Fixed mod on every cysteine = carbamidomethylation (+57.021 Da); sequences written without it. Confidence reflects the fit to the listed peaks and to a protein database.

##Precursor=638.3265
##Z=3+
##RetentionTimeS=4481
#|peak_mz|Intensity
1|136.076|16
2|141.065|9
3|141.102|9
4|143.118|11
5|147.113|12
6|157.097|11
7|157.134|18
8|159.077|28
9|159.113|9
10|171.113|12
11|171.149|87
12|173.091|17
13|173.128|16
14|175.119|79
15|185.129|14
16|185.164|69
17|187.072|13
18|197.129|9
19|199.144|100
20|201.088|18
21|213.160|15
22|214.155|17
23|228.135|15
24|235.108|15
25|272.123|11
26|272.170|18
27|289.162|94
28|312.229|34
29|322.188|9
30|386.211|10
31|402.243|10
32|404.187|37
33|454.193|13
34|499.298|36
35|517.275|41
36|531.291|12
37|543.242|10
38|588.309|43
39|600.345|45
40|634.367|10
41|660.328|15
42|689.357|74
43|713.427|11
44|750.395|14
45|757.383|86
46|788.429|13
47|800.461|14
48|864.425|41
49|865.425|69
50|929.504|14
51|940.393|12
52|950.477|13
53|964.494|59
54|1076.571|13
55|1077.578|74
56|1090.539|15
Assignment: EAAEAAIAAGEESLTLNPR
Match probability: 0.99
Next best: none found
Calculated mass: 1911.9538 Da
Precursor error: +2.0 ppm
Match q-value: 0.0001
Stretches of unproven order: E1-A2, E4-A6, I7-E11
Explained peaks: {"y1": 175.119, "y5": 600.345, "y4": 499.298, "y2": 272.170, "b2": 201.088, "a2": 173.091, "y7": 800.461, "y8": 929.504, "b5-H2O": 454.193, "y6": 713.427, "b3": 272.123, "y3": 386.211, "b6": 543.242}

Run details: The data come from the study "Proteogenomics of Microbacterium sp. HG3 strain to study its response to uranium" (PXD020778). Species sampled: Microbacterium sp. Experimental condition: strain: HG3. Digestion protease: trypsin. The instrument in this experiment was Q Exactive HF.